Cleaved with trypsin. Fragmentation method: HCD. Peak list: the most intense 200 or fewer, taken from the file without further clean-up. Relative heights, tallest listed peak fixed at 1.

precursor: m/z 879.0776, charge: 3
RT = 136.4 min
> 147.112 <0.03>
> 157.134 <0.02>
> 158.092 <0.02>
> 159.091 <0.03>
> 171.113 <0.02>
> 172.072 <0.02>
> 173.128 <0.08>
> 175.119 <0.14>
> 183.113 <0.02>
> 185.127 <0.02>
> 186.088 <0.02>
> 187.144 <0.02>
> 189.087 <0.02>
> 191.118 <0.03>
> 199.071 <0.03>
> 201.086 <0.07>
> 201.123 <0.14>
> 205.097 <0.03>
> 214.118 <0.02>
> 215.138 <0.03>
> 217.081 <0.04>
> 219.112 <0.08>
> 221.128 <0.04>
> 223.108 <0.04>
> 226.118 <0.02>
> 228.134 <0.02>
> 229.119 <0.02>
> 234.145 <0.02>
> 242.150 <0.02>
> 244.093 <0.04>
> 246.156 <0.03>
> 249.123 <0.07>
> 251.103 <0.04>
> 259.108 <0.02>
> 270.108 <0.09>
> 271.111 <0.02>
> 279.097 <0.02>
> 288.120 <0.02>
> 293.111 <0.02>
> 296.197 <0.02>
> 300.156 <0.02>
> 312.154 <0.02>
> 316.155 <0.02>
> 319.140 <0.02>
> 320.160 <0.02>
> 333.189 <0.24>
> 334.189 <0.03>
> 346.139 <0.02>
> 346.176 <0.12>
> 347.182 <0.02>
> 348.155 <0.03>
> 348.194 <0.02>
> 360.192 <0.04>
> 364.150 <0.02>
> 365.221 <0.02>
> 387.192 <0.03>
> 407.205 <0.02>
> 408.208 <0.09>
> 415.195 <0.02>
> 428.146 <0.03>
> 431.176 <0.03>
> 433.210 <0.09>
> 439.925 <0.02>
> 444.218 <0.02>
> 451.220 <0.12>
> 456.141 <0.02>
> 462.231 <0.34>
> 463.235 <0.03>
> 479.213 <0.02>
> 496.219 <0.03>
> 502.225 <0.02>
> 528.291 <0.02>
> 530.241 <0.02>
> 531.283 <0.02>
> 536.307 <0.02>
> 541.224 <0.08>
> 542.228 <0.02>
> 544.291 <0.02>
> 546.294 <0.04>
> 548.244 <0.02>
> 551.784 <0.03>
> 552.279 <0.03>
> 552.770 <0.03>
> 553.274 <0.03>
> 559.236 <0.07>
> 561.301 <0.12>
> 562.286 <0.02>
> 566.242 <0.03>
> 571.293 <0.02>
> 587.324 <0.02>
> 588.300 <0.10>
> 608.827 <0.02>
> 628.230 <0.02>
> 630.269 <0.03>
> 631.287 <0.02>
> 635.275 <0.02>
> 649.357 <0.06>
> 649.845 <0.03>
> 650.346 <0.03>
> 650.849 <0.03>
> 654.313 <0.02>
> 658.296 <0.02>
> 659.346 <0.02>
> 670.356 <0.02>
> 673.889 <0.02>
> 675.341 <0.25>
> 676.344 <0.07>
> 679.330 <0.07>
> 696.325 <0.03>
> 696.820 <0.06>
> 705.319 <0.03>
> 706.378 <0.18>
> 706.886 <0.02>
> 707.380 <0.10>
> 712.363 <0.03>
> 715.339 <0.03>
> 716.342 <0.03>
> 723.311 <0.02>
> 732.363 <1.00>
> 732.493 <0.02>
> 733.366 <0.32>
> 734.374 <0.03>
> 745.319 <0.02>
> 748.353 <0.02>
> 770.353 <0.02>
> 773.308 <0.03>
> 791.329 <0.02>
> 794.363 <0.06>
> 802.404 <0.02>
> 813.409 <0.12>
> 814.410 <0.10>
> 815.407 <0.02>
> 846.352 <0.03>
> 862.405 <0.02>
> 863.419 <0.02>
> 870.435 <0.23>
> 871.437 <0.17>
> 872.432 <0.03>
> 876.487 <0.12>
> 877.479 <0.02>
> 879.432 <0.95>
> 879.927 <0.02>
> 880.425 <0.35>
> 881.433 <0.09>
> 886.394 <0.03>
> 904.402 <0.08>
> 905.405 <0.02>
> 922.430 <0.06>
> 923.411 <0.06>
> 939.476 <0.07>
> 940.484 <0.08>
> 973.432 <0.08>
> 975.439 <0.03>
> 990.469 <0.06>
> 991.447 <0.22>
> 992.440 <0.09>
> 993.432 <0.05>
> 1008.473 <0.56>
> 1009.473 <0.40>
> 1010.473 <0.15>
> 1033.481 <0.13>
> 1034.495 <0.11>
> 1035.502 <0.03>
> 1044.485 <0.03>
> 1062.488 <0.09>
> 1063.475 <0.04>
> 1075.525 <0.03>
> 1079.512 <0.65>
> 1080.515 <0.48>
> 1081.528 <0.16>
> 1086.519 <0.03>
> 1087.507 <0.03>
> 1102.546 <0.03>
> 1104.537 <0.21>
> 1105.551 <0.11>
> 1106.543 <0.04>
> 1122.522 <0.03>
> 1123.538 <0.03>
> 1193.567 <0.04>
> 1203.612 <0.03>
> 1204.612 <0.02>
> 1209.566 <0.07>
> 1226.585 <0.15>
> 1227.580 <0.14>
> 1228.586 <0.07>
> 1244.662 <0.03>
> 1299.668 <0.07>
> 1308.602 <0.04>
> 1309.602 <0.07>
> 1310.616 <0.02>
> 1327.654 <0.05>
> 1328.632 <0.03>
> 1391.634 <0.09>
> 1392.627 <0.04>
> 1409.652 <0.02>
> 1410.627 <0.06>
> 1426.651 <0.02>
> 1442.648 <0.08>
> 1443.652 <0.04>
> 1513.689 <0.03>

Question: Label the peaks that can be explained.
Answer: 157.134 -> internal LA-CO; 158.092 -> y1-NH3; 172.072 -> internal GN; 173.128 -> a2; 175.119 -> y1; 183.113 -> b2-H2O; 185.127 -> internal LA; 189.087 -> internal DT-CO; 191.118 -> internal FA-CO; 199.071 -> internal DT-H2O; 201.086 -> internal AE; 201.123 -> b2; 205.097 -> internal FG; 214.118 -> internal NV; 217.081 -> internal DT; 219.112 -> internal FA; 221.128 -> internal TF-CO; 223.108 -> y4-NH3^2+; 229.119 -> internal LD; 244.093 -> internal DQ; 246.156 -> y2; 249.123 -> internal TF; 251.103 -> internal SY; 270.108 -> internal ADT-H2O; 271.111 -> internal ADT-H2O iso1; 288.120 -> internal ADT; 300.156 -> internal LAD; 319.140 -> internal FGN; 320.160 -> internal TFA; 333.189 -> y3; 334.189 -> y3 iso1; 346.139 -> internal DTF-H2O; 346.176 -> b3-H2O; 347.182 -> b3-H2O iso1; 348.155 -> internal FAE; 364.150 -> internal DTF; 431.176 -> internal SLDD; 433.210 -> b4-H2O; 444.218 -> y4-H2O; 451.220 -> b4; 462.231 -> y4; 463.235 -> y4 iso1; 479.213 -> internal YSLD; 546.294 -> b5-H2O; 561.301 -> y5; 675.341 -> y6; 676.344 -> y6 iso1; 679.330 -> b6; 715.339 -> y7-NH3; 732.363 -> y7; 733.366 -> y7 iso1; 734.374 -> y7 iso2; 748.353 -> y14-H2O^2+; 794.363 -> b7; 862.405 -> y8-NH3; 904.402 -> b8-H2O; 905.405 -> b8-H2O iso1; 922.430 -> b8; 990.469 -> y9-H2O; 991.447 -> b9-H2O; 1008.473 -> y9; 1009.473 -> y9 iso1; 1010.473 -> y9 iso2; 1062.488 -> y10-NH3; 1079.512 -> y10; 1080.515 -> y10 iso1; 1081.528 -> y10 iso2; 1104.537 -> b10-H2O; 1122.522 -> b10; 1193.567 -> b11; 1209.566 -> y11-NH3; 1226.585 -> y11; 1227.580 -> y11 iso1; 1228.586 -> y11 iso2; 1308.602 -> b12; 1309.602 -> y12-H2O; 1310.616 -> y12-H2O iso1; 1391.634 -> b13-H2O; 1392.627 -> b13-H2O iso1; 1409.652 -> b13; 1442.648 -> y13; 1443.652 -> y13 iso1; 1513.689 -> y14

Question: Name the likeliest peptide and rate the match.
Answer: LSYSLDDQSLADTFAEFGNVESAR
Estimated probability: 99%
Not ruled out: none close

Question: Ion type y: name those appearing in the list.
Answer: y1, y2, y3, y4, y5, y6, y7, y9, y10, y11, y13 and y14.

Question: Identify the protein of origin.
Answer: RNA-binding protein (B9G79_11775, A0A1Z3N9T6, Bdellovibrio bacteriovorus), residues 10 to 33.

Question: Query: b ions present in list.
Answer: b2, b4, b6, b7, b8, b10, b11, b12 and b13.